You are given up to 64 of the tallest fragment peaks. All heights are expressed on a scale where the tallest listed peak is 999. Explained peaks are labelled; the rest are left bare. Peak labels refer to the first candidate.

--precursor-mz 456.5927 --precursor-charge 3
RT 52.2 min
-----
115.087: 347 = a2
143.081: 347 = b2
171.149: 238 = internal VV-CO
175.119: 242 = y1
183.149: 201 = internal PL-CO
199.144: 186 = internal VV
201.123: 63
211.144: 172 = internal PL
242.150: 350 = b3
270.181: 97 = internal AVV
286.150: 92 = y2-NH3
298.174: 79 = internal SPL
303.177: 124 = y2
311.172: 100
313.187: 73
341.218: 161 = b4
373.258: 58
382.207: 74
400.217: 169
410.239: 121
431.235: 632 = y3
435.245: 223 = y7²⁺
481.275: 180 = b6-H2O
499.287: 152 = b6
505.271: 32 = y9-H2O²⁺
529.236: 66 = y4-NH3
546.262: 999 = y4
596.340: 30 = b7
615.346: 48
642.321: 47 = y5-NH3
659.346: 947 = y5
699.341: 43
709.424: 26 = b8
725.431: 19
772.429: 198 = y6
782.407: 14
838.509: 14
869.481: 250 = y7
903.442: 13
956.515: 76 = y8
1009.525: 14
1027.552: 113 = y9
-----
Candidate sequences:
  AAVVASPLLDQQR | very high
Modifications: none
Molecular formula: C59H102N18O19
Precursor mass error: -0.4 ppm
Intensity explained: 89%
Source protein: Zinc finger CCCH domain-containing protein 13 (Zc3h13, E9Q784)
Location: 237-249
Protein's organism: Mus musculus
Precursor neutral mass: 1366.756 Da
Residues whose order the peaks leave open: none

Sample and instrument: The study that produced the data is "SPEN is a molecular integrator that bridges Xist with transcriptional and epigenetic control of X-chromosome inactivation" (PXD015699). The biological material was derived from Mus musculus. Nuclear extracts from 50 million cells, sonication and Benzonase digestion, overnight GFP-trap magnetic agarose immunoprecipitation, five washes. The sample: material: nuclear extract; extract: GFP-trap immunoprecipitate. Cleavage enzyme: trypsin. Spectra from Q Exactive HF-X, fragmentation method HCD.